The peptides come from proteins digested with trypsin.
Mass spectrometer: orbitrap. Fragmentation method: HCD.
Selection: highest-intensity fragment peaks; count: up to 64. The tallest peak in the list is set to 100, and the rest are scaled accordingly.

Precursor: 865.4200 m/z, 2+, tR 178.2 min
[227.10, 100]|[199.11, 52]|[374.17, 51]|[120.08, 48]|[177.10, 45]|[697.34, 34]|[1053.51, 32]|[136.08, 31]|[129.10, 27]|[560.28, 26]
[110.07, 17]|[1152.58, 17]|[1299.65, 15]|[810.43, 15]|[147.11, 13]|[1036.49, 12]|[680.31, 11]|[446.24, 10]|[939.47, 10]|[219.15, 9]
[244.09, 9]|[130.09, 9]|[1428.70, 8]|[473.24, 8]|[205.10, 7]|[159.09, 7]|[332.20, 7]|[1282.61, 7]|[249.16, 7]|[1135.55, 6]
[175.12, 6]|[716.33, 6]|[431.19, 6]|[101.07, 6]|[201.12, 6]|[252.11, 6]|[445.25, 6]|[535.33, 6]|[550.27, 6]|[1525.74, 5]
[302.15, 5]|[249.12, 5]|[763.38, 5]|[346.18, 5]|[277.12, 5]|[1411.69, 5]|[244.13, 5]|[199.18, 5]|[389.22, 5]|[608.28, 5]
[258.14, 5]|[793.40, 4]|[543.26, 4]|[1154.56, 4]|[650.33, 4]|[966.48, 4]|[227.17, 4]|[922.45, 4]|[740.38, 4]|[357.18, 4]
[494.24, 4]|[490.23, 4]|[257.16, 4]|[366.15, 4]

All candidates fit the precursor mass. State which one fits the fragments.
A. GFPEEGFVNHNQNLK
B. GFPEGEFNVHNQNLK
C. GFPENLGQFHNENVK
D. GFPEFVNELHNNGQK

D.

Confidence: firm, 99%
Annotated peaks:
- 101.07: immonium Q
- 110.07: immonium H
- 120.08: immonium F
- 129.10: y1-H2O
- 130.09: y1-NH3
- 147.11: y1
- 177.10: a2
- 199.11: int(PE-CO)
- 205.10: b2
- 227.10: int(PE)
- 244.09: int(NE)
- 249.12: int(EF-CO)
- 252.11: int(HN)
- 257.16: y2-H2O
- 258.14: y2-NH3
- 277.12: int(EF)
- 302.15: b3
- 332.20: y3
- 357.18: int(NEL)
- 366.15: int(HNN)
- 374.17: int(FPE)
- 431.19: b4
- 446.24: y4
- 473.24: int(PEFV)
- 490.23: int(EFVN)
- 494.24: int(NELH)
- 543.26: y5-NH3
- 560.28: y5
- 650.33: y11^2
- 680.31: y6-NH3
- 697.34: y6
- 716.33: int(PEFVNE)
- 763.38: y13^2
- 793.40: y7-NH3
- 810.43: y7
- 922.45: y8-NH3
- 939.47: y8
- 1036.49: y9-NH3
- 1053.51: y9
- 1135.55: y10-NH3
- 1152.58: y10
- 1282.61: y11-NH3
- 1299.65: y11
- 1428.70: y12
- 1525.74: y13